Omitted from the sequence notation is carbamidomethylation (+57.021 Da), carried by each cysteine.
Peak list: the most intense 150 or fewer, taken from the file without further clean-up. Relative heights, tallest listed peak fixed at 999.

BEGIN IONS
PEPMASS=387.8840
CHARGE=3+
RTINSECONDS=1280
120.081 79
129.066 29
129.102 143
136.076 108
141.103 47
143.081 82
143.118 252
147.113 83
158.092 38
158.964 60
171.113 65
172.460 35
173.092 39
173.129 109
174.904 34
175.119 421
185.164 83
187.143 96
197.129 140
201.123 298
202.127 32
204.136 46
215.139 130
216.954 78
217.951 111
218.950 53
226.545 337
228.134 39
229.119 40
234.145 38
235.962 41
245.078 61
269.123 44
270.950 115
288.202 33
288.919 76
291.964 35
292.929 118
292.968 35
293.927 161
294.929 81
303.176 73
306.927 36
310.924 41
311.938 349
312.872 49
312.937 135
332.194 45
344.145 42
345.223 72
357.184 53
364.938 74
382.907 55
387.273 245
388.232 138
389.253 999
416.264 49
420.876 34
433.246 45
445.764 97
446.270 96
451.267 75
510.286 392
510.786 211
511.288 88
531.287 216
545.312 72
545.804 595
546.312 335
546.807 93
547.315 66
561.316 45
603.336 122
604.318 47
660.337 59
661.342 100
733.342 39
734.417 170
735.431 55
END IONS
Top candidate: AAERPSVYIR (confidence 0.99)
Backbone bonds with an ion: 7 of 9
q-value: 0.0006
Measured neutral mass: 1160.630 Da
Residues whose order the peaks leave open: P5-V7
Peaks accounted for: 175.119: y1; 288.202: y2; 451.267: y3; 734.417: y6; 445.764: y7^2; 510.286: y8^2; 545.804: y9^2; 143.081: b2; 158.092: y1-NH3; 136.076: immonium Y; 446.270: y7^2 iso1; 510.786: y8^2 iso1; 511.288: y8^2 iso2

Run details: The sample comes from Fomitopsis pinicola. Digestion enzyme: trypsin. Instrument of acquisition: Orbitrap Exploris 480.